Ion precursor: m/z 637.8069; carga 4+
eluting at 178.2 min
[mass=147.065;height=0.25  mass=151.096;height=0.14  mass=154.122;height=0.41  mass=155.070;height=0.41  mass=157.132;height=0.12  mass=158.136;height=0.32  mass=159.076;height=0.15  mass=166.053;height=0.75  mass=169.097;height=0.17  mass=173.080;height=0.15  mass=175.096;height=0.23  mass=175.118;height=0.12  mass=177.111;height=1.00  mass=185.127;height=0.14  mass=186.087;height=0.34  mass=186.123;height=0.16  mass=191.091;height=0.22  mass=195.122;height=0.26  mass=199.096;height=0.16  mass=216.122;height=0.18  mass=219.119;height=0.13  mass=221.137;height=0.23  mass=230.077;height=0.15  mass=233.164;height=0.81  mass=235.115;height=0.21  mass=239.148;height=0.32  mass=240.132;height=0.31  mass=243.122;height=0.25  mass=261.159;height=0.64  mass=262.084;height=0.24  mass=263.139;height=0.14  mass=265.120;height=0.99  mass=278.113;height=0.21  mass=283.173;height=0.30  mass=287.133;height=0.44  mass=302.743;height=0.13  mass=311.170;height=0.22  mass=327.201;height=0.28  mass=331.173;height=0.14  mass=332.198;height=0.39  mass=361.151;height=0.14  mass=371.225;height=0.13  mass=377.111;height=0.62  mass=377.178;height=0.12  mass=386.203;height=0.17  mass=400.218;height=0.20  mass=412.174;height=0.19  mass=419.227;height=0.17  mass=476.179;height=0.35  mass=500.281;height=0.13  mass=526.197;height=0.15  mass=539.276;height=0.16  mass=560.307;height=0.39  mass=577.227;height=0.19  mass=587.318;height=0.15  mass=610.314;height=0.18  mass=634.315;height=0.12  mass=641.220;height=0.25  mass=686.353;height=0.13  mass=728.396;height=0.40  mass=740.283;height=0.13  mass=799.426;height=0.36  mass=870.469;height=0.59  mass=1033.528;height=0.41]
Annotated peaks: [(166.053, "y1"), (230.077, "int(DGG)"), (233.164, "a2"), (240.132, "int(PAA)"), (261.159, "b2"), (262.084, "int(GGM[Oxidation])"), (265.120, "y2"), (287.133, "int(TGQ)"), (311.170, "int(PAAA)"), (332.198, "b3"), (361.151, "int(GGM[Oxidation]V)"), (377.111, "int(DGGM[Oxidation])"), (377.178, "int(VYN)"), (386.203, "int(TGQV)"), (400.218, "int(ITGQ)"), (419.227, "int(AAYI)"), (526.197, "y5"), (560.307, "b5"), (577.227, "y6-CH4SO"), (587.318, "int(PAAAYI)"), (641.220, "y6"), (728.396, "b7"), (740.283, "y7"), (799.426, "b8"), (870.469, "b9"), (1033.528, "b10")]
Ranking:
- FLALDPAAAYITGQVYNVDGGM[Oxidation]VM[Oxidation], 99%
Mods: oxidation on M22 and oxidation on M24
Calculated monoisotopic mass: 2547.2025 Da
Intensity explained: 52%
Cleavages seen: 12 of 23
Neutral mass: 2547.198 Da

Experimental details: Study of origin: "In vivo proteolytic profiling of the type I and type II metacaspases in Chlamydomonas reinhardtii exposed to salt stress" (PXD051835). The sample was sourced from Chlamydomonas reinhardtii. The sample: material: cells; extract: N-terminal peptides enriched by strong cation exchange; mix: wild type (light label) and metacaspase mutant (heavy label). Digestion protease: trypsin. Instrument: Q Exactive HF (fragmentation by HCD).